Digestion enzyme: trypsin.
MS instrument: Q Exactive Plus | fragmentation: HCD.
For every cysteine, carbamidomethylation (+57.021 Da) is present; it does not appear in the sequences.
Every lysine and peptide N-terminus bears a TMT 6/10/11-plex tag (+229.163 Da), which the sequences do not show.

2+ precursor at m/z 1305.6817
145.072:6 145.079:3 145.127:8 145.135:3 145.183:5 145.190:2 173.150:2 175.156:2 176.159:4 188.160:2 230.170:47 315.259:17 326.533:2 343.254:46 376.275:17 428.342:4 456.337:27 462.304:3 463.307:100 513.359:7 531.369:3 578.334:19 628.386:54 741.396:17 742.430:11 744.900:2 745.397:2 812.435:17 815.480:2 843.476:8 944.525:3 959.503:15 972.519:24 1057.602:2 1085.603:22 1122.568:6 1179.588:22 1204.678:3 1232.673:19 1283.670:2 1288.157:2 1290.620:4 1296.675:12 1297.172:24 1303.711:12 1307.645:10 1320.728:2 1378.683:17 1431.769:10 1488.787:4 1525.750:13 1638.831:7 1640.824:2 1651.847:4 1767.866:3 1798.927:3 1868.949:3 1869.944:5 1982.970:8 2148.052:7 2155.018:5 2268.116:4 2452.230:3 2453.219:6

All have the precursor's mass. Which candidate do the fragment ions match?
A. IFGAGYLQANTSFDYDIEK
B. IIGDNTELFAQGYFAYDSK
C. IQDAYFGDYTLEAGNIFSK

B. The matched b and y ions number 3 for A, 32 for B and 5 for C.

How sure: secure
Assigned peaks:
376.28 y1
463.31 y2
578.33 y3
741.40 y4
812.44 y5
959.50 y6
1122.57 y7
1179.59 y8
1307.65 y9
1378.68 y10
1525.75 y11
1638.83 y12
1767.87 y13
1982.97 y15
2155.02 y17
2268.12 y18
343.25 b1
456.34 b2
513.36 b3
628.39 b4
742.43 b5
843.48 b6
972.52 b7
1085.60 b8
1232.67 b9
1303.71 b10
1431.77 b11
1488.79 b12
1651.85 b13
1798.93 b14
1869.94 b15
2148.05 b17
1290.62 y9-NH3
315.26 a1
428.34 a2
815.48 a6
944.53 a7
1057.60 a8
1204.68 a9
1296.68 prec-H2O^2+
1297.17 prec-NH3^2+
230.17 intact tag